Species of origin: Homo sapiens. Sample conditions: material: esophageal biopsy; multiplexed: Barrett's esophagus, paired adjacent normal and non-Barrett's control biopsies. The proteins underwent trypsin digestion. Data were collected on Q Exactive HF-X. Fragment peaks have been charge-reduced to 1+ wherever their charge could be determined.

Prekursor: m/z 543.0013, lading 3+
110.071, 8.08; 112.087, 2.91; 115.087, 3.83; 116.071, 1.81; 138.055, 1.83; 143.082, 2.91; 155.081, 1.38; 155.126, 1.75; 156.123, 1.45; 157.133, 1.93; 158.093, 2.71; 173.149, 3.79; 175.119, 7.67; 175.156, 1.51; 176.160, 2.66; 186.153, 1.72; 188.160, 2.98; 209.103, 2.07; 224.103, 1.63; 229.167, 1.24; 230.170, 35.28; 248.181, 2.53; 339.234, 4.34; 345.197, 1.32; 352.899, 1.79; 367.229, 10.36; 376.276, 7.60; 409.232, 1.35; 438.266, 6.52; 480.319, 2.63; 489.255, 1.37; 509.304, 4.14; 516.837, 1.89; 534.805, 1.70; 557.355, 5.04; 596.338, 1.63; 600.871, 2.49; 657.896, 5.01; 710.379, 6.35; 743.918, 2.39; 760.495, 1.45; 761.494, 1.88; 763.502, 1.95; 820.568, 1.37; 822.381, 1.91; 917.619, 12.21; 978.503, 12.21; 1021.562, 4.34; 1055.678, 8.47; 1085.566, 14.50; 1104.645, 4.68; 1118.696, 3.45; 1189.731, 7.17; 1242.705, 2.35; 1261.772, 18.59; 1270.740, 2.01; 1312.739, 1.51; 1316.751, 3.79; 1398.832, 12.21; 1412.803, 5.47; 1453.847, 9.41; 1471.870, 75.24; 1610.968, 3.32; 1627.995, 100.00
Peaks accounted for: 376.28 y1 +K[+229.1629] | 820.57 y3 +SK[+229.1629] | 917.62 y4 +P | 1118.70 y6 +SN | 1189.73 y7 +A | 367.23 b1 +[+229.1629]-H | 438.27 b2 +A | 509.30 b3 +A | 596.34 b4 +S | 710.38 b5 +N | 339.23 a1 | 110.07 H immonium | 230.17 whole tag
Possible sequences:
1. [+229.1629]-HAASNPSK[+229.1629]K[+229.1629]: confident
Precursor mass error: -0.1 ppm
Matched intensity: 23%
Backbone bonds with an ion: 7 of 8
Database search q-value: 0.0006
Protein match: Heterogeneous nuclear ribonucleoprotein U-like protein 1 (HNRNPUL1, Q9BUJ2)
Location: 441-449
Species: Homo sapiens
Stretches of unproven order: S7-K8